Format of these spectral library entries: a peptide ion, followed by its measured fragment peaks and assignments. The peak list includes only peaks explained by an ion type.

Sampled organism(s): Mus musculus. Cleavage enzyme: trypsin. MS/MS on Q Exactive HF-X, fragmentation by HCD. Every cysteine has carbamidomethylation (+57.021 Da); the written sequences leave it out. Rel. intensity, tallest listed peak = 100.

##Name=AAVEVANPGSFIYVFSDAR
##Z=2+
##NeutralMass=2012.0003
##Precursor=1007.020
1543.750  26 y14
1472.717  22 y13
1358.679  100 y12
1261.637  14 y11
1117.576  17 y9
998.494  14 precursor-NH3++
857.422  17 y7
694.344  14 y6
595.283  20 y5
541.298  23 b6
470.261  26 b5
399.222  14 internal AVEV
371.192  49 b4
300.155  13 internal AVE
246.156  26 y2
242.150  32 b3
175.120  40 y1
136.076  17 imm Y
120.081  32 imm F
END
ID confidence: 0.90

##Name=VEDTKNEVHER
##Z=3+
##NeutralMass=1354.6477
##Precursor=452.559
816.372  9 b7
783.375  95 y6
669.331  30 y5
628.796  77 y10++
619.791  55 y10-H2O++
564.276  83 y9++
555.766  21 y9-NH3++
555.272  13 b5-H2O
540.290  26 y4
506.762  72 y8++
498.250  8 y8-NH3++
456.237  30 y7++
441.221  60 y3
338.178  11 y8+++
304.163  24 y2
270.647  16 y4++
229.119  41 b2
221.113  14 y3++
201.124  100 a2
175.119  67 y1
110.072  20 imm H
102.055  27 imm E
END
ID confidence: 0.99